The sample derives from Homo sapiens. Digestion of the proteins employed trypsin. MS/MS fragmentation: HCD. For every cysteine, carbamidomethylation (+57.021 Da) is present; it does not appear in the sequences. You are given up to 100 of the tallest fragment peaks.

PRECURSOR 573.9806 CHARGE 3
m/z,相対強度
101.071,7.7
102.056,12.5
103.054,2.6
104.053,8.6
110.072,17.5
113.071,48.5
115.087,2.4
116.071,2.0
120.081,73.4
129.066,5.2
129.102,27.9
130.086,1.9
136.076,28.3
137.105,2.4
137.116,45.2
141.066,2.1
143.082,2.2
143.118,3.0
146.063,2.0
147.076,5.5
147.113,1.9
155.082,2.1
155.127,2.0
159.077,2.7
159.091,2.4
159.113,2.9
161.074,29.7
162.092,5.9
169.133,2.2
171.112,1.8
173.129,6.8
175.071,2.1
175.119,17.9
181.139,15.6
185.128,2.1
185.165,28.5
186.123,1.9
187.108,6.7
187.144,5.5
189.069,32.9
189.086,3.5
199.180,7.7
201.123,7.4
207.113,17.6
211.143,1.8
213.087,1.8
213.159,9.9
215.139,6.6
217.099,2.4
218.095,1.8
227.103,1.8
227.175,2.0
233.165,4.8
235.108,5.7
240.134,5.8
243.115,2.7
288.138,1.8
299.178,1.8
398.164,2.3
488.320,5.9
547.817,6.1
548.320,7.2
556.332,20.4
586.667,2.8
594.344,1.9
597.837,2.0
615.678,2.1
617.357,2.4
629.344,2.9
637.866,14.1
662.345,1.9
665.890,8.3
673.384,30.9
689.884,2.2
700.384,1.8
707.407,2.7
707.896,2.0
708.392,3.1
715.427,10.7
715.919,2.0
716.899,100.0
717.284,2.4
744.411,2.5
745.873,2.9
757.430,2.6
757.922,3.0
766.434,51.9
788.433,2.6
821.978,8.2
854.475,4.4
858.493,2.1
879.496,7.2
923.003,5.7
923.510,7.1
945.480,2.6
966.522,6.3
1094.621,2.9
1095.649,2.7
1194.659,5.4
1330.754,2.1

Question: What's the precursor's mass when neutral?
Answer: 1718.920 Da, i.e. (m/z − 1.00728) × 3.

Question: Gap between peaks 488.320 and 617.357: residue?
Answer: Between the peaks lies a gap of 129.037, matching glutamate (E), for which the residue mass is 129.043.

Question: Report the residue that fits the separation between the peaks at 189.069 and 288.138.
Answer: The residue mass of valine (V) is 99.068, which matches the gap of 99.069.

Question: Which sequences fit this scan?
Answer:
1. GMVSAYPRQLESLIR	confident, 99%

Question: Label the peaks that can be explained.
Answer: y1 = 175.119; y4 = 488.320; y5 = 617.357; y9(2+) = 556.332; y10(2+) = 637.866; y11(2+) = 673.384; y12(2+) = 716.899; y13(2+) = 766.434; b2 = 189.069; b3 = 288.138; y9-17(2+) = 547.817; y12-18(2+) = 707.896; y12-17(2+) = 708.392; y13-18(2+) = 757.430; y13-17(2+) = 757.922; a2 = 161.074; int SA-18 = 141.066; int SA = 159.077; int VS-28 = 159.113; int SL-28 = 173.129; int VS = 187.108; int LI-28 = 199.180; int SL = 201.123; int AY-28 = 207.113; int LI = 227.175; int AY = 235.108; immonium Q = 101.071; immonium E = 102.056; immonium M = 104.053; immonium Y = 136.076; y9-17(2+)+i = 548.320

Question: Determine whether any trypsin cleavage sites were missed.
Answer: The number of missed sites is 1: after R8.

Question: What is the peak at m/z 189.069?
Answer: m/z 189.069 is due to b2, that is, the first 2 residues (GM), charge 1+.